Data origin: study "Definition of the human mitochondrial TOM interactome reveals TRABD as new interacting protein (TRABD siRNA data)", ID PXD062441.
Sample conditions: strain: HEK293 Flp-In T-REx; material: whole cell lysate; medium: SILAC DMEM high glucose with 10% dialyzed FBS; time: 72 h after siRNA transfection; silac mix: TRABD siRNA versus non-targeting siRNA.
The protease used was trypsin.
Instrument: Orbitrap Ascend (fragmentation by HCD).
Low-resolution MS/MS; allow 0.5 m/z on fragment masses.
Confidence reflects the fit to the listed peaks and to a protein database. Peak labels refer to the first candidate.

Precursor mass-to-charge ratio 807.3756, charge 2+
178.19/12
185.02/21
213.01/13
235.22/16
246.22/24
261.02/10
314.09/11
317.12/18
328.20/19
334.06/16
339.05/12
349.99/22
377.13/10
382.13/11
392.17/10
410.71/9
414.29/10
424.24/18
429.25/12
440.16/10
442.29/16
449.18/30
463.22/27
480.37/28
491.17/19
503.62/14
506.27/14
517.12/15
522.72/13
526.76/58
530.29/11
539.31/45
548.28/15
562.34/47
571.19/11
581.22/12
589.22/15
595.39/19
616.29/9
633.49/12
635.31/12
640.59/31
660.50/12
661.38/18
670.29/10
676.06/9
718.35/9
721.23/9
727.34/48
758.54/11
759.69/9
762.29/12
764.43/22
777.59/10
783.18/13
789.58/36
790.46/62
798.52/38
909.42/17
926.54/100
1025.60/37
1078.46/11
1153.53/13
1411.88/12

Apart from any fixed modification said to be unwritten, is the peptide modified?
Yes. On the peptide: carbamidomethylation on C12 and a heavy SILAC label on R14.

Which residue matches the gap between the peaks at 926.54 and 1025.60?
Delta = 99.06; match: valine (V) (residue mass 99.07).

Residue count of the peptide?
Residue count: 14.

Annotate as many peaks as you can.
185.02 (y1 or b2-H2O), 314.09 (b3-H2O), 424.24 (y3-H2O), 442.29 (y3), 539.31 (y4), 571.19 (b5-H2O), 589.22 (b5), 640.59 (y5), 660.50 (a6), 670.29 (b6-H2O), 727.34 (y6), 909.42 (y8-NH3), 926.54 (y8), 1025.60 (y9), 1153.53 (y10), 1411.88 (y12)

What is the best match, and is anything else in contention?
{"TTEEQVQASTPC[Carbamidomethyl]PR[Label:13C(6)15N(4)]": "near certain"}

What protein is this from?
Ribosome biogenesis protein BOP1 (BOP1, Q14137), residues 97 to 110.

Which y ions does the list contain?
y3, y4, y5, y6, y8, y9, y10 and y12.

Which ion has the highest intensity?
You are looking at y8 at m/z 926.54, which corresponds to the last 8 residues (QASTPCPR), charge 1+.